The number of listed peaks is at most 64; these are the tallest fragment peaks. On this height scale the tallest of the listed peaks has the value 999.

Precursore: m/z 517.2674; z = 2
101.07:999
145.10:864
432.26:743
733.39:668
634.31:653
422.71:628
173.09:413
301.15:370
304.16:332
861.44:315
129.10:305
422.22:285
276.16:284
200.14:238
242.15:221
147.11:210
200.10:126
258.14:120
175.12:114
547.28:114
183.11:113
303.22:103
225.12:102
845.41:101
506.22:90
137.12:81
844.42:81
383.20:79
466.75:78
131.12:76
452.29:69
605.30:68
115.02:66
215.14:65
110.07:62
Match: TAQVSDERK, 99%
Modifications: none
Formula: C41H72N14O17
Calculated mass: 1032.5200 Da
Precursor error: +0.3 ppm
Matched intensity: 76%
Backbone bonds with an ion: 8 of 8
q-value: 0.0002
Protein match: Replication factor C subunit 1 (RFC1, P35251)
Taxon: Homo sapiens
Marked peaks: imm Q = 101.07; y1-H2O = 129.10; a2 = 145.10; y1 = 147.11; b2 = 173.09; internal-AQ = 200.10; b3 = 301.15; y2 = 303.22; b4-NH3 = 383.20; y7-H2O 2+ = 422.22; y7-NH3 2+ = 422.71; y3 = 432.26; y8 2+ = 466.75; y4 = 547.28; y5 = 634.31; y6 = 733.39; y7-NH3 = 844.42; y7 = 861.44

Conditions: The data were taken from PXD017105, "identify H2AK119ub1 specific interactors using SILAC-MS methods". Material from Homo sapiens was analysed. Conditions of this sample: strain: HEK293T; material: nuclear extract pull-down; extract: mononucleosome pull-down, in-gel digest; bait: H2AK119ub1 mononucleosome and unmodified H2A mononucleosome mixed. The peptides come from proteins digested with trypsin. Note that the data were acquired on Q Exactive with HCD fragmentation.